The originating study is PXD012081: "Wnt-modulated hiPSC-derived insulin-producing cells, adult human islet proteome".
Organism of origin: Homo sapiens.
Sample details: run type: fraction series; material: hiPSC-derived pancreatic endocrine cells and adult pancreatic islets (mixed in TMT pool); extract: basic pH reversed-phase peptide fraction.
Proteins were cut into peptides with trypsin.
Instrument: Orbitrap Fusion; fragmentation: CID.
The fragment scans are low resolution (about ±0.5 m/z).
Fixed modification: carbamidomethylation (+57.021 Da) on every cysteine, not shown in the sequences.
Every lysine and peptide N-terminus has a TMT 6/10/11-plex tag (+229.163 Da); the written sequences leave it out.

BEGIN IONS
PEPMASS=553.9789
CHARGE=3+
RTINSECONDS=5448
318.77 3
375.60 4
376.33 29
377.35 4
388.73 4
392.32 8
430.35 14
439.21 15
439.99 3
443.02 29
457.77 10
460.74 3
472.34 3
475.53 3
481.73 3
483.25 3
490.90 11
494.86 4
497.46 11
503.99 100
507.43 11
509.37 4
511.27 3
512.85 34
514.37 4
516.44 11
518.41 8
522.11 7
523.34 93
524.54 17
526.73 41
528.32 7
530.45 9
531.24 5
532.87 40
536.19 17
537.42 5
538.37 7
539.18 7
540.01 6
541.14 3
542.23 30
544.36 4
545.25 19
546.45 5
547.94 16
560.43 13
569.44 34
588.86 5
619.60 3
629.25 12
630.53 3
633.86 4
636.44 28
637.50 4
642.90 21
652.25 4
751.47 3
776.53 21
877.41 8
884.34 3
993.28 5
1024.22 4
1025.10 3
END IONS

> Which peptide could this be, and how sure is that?
NVSVM(ox)TM(ox)IFK
ID confidence: confident
Alternative assignments: nothing close

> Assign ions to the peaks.
- y1, 376.33
- y1 isotope, 377.35
- b5^2+, 388.73
- b6-18^2+, 430.35
- b6^2+, 439.21
- y5^2+, 443.02
- b7-18^2+, 503.99
- y6-18^2+, 507.43
- b7^2+, 512.85
- y6^2+, 516.44
- y2, 523.34
- y2 isotope, 524.54
- b3, 530.45
- prec-18^3+, 547.94
- b8-18^2+, 560.43
- b8^2+, 569.44
- b4, 629.25
- y3, 636.44
- y3 isotope, 637.50
- b9^2+, 642.90
- b5, 776.53
- b6, 877.41

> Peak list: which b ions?
b3, b4, b5, b6, b7, b8 and b9.

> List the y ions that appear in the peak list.
y1, y2, y3, y5 and y6.

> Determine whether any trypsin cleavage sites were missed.
No missed sites.

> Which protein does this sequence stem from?
Translation initiation factor eIF2B subunit epsilon (EIF2B5, Q13144), residues 177 to 186.